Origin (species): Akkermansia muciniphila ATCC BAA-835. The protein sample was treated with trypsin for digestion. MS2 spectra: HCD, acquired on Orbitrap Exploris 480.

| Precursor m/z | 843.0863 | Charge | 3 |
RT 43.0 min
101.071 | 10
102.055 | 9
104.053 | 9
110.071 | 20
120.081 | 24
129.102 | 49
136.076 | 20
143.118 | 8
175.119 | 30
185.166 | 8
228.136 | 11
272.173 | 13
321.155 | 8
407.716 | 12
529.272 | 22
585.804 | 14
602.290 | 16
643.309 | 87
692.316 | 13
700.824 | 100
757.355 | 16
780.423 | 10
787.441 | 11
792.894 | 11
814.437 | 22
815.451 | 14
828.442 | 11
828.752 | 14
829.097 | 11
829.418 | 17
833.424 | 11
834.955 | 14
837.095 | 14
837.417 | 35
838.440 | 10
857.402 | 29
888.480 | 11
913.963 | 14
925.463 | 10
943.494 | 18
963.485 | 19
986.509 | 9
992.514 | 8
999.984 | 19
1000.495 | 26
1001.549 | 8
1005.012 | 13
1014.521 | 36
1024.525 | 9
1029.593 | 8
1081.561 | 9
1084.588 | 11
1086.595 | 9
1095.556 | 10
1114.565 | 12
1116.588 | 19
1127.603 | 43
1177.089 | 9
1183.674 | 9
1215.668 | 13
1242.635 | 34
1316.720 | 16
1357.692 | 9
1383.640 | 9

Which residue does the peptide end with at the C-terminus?
Arginine [R].

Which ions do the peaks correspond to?
  175.119 y1
  602.290 y4
  814.437 y6
  943.494 y7
  1014.521 y8
  1127.603 y9
  1242.635 y10
  999.984 y16^2+
  529.272 b5
  407.716 b7^2+
  585.804 b10^2+
  643.309 b11^2+
  700.824 b12^2+
  757.355 b13^2+
  792.894 b14^2+
  857.402 b15^2+
  913.963 b16^2+
  963.485 b17^2+
  1095.556 b19^2+
  1177.089 b20^2+
  321.155 y2-17
  925.463 b8-17
  1024.525 b9-17
  1383.640 b12-17
  692.316 b12-17^2+
  1005.012 b18-18^2+
  837.095 prec-18^3+
  837.417 prec-17^3+
  228.136 QV internal
  101.071 immonium Q
  102.055 immonium E
  136.076 immonium Y
  1000.495 y16^2+ M+1

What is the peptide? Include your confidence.
SGRIDREQVEDDLAELVTYYR, secure

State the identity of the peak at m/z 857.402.
The signal at m/z 857.402 corresponds to b15^2+, namely the first 15 residues (SGRIDREQVEDDLAE), charge 2+.

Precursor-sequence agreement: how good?
Since the calculated m/z is 843.0856, the error works out to +0.8 ppm.

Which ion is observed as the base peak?
The peak at m/z 700.824 is the ion b12^2+, which here means the first 12 residues (SGRIDREQVEDD), charge 2+.